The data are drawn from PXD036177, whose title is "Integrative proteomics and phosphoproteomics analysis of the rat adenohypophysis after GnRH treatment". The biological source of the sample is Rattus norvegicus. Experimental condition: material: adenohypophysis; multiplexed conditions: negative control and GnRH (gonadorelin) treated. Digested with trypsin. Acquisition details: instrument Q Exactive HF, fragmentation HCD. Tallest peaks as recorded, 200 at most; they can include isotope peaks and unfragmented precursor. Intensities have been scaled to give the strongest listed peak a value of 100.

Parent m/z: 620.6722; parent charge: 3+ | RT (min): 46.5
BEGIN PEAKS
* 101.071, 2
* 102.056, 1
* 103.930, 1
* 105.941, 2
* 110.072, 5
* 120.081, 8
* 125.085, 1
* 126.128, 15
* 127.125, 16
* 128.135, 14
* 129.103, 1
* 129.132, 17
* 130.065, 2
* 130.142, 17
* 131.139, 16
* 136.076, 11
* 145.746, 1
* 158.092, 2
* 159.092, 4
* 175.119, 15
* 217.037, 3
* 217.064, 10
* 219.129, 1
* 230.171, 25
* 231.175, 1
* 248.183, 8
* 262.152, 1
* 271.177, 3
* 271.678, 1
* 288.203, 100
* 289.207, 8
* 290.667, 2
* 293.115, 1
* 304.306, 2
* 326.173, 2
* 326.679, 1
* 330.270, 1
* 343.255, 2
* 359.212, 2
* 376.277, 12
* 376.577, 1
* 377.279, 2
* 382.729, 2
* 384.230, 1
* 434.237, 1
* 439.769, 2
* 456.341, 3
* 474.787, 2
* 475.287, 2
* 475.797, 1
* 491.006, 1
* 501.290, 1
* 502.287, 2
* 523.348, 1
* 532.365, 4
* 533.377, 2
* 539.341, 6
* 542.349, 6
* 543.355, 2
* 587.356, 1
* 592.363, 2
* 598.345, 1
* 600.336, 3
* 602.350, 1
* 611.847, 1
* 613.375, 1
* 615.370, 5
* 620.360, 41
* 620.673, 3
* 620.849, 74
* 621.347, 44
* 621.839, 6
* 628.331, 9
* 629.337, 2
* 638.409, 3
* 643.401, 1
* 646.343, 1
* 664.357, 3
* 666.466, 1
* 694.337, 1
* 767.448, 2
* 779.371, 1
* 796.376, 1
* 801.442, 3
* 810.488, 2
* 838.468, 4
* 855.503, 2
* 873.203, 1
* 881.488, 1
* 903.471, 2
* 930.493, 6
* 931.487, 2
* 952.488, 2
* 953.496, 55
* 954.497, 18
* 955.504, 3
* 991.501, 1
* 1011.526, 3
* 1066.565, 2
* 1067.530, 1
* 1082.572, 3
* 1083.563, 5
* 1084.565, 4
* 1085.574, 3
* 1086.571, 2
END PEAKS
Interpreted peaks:
376.277 y1 +K(+229.16)
539.341 y2 +Y
638.409 y3 +V
767.448 y4 +E
384.230 y4^2
502.287 b3 +(+229.16)-NAS
615.370 b4 +L
801.442 b5 +W
930.493 b6 +E
598.345 b4-NH3
620.673 parent^3
102.056 imm(E)
136.076 imm(Y)
159.092 imm(W)
230.171 whole tag
126.128 reporter
127.125 reporter
128.135 reporter
129.132 reporter
130.142 reporter
131.139 reporter
231.175 whole tag 13C
377.279 y1 13C
Call: (+229.16)-NASLWEYEVYK(+229.16) (confidence 0.90)
Mods: a TMT 6/10/11-plex tag on the N-terminus and a TMT 6/10/11-plex tag on K11 | Molecular formula: C82[13C]8H132N16[15N]2O24 | Monoisotopic mass: 1858.9871 Da | Error: +4.1 ppm | Cleavages seen: 8 of 10 | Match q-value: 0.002 | Observed mass: 1858.995 Da